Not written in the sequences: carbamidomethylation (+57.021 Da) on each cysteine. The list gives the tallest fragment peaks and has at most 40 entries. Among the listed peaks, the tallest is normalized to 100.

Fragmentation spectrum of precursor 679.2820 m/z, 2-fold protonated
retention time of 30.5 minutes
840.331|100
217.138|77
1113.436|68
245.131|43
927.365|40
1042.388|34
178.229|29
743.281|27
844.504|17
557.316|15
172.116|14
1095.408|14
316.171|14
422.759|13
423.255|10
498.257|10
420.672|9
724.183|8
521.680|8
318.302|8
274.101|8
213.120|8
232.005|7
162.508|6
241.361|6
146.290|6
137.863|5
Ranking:
1. MLADSPPQDHSC 90%
Modifications: only the fixed ones
Monoisotopic mass: 1356.5438 Da
Precursor error: +4.1 ppm
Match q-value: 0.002
Neutral mass: 1356.549 Da
Fragment annotation:
840.331: y7
217.138: a2
1113.436: y10
245.131: b2
927.365: y8
1042.388: y9
743.281: y6
1095.408: y10-H2O
316.171: b3
420.672: y7(2+)

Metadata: Proteins were digested with trypsin. Note that the data were acquired on Orbitrap Fusion Lumos with HCD fragmentation.